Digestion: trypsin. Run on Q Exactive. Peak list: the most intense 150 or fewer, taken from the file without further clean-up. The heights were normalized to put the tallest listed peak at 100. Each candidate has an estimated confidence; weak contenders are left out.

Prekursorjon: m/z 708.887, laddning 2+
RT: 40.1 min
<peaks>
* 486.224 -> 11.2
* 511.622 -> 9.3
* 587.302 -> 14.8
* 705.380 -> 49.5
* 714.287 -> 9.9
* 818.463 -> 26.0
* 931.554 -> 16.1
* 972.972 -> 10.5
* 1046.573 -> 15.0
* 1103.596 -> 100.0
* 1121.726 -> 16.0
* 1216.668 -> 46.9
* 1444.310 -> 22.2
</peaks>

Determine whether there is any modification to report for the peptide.
None to report.

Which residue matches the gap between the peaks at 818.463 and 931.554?
For a gap of 113.091, the match is leucine or isoleucine (L/I), with residue mass 113.084.

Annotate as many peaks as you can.
- y6, 705.380
- y7, 818.463
- y8, 931.554
- y9, 1046.573
- y10, 1103.596
- y11, 1216.668
- b5, 486.224
- y5-NH3, 587.302

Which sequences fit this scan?
1. AEIGDLITQLESK (confidence 0.99)

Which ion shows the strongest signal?
The peak at m/z 1103.596 is the ion y10, which here means the last 10 residues (GDLITQLESK), charge 1+.

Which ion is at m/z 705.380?
The m/z 705.380 peak is y6, meaning the last 6 residues (TQLESK), charge 1+.

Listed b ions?
b5.